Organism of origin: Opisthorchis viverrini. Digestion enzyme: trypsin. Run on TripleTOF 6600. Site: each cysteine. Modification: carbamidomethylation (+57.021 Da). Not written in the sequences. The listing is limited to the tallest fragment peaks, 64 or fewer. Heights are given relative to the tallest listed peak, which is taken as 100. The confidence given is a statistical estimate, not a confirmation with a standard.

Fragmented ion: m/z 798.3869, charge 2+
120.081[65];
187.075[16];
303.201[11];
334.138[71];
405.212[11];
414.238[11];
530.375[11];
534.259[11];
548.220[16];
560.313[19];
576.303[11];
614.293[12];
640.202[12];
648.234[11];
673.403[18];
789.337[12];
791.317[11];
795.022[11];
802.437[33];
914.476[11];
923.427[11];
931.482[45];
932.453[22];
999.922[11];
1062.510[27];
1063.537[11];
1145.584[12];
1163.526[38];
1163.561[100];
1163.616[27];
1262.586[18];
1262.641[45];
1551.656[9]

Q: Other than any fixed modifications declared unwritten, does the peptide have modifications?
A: No, none.

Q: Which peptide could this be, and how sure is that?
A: DAFVTMEELEQGVK (99%)

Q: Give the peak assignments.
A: y3 at 303.201; y5 at 560.313; y6 at 673.403; y7 at 802.437; y8 at 931.482; y9 at 1062.510; y10 at 1163.561; y11 at 1262.641; b2 at 187.075; b3 at 334.138; b5 at 534.259; y4-NH3 at 414.238; y8-NH3 at 914.476; y10-H2O at 1145.584; imm F at 120.081

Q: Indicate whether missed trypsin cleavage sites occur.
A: The peptide contains none.

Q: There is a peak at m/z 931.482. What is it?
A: The m/z 931.482 peak is y8, meaning the last 8 residues (EELEQGVK), charge 1+.

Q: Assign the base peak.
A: m/z 1163.561 = y10; the last 10 residues (TMEELEQGVK), charge 1+.

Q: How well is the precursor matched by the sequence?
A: Compared with the calculated m/z (798.3847), the error amounts to +2.7 ppm.